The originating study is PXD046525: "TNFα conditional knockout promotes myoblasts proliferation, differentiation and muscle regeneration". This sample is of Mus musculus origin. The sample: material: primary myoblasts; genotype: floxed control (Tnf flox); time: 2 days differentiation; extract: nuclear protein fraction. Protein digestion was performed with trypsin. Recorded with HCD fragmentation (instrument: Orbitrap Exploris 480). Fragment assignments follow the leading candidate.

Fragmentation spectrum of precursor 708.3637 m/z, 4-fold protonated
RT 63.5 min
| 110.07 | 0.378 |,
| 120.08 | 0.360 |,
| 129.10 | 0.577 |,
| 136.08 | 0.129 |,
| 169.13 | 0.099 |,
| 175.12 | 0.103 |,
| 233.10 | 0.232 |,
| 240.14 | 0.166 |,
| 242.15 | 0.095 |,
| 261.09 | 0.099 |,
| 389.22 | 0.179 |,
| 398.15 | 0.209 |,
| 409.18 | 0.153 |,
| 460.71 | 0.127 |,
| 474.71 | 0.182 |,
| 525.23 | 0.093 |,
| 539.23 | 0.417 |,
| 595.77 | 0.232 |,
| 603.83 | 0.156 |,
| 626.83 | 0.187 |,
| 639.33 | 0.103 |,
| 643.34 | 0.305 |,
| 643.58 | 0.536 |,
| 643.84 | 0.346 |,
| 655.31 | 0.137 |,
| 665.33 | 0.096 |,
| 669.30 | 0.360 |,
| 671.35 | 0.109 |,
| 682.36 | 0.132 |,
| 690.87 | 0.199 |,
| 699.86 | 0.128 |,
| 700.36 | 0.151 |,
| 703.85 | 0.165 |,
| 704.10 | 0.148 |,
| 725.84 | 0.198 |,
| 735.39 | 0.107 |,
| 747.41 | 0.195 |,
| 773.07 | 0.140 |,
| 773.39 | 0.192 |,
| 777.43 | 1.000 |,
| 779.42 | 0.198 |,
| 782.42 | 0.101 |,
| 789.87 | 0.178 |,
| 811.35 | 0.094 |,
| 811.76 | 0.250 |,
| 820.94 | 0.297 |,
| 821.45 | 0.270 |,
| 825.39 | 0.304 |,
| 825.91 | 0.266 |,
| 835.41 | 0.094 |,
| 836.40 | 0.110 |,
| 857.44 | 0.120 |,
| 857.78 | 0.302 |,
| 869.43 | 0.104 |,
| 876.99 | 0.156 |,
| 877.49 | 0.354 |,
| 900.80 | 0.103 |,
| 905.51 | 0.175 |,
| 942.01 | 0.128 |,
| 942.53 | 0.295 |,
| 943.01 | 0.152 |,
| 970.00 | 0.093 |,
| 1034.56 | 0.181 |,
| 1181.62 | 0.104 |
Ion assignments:
- y1 +R, 175.12
- y6, 777.43
- y6^2, 389.22
- y7 +K, 905.51
- y8 +E, 1034.56
- y9 +F, 1181.62
- y10^2 +A, 626.83
- y11^2 +Q, 690.87
- y12^2 +L, 747.41
- y13^2 +F, 820.94
- y14^2 +L, 877.49
- y15^2 +E, 942.01
- y20^3, 811.76
- y21^3 +H, 857.44
- y21^4, 643.34
- b2 +ME, 261.09
- b3 +H, 398.15
- b7, 811.35
- b8^2 +H, 474.71
- b9^2 +E, 539.23
- b10^2 +L, 595.77
- b11^2 +F, 669.30
- b12^2 +L, 725.84
- b13^2 +Q, 789.87
- b14^2 +A, 825.39
- y11-17^2, 682.36
- a2, 233.10
- p-18^4, 703.85
- p-17^4, 704.10
- internal LQ, 242.15
- imm H, 110.07
- imm F, 120.08
- imm Y, 136.08
- y21^4+i, 643.58
- y21^4+2i, 643.84
- y21^3+i, 857.78
Candidate sequences:
1) MEHVQADHELFLQAFEKPTQIYR (0.90)
Modifications: none
Monoisotopic mass: 2829.3908 Da
Protein match: Polycomb protein Suz12 (Suz12, Q80U70)
Protein positions: 78-100
Species: Mus musculus
Measured neutral mass: 2829.426 Da
Stretches of unproven order: M1-E2, V4-D7, P18-Y22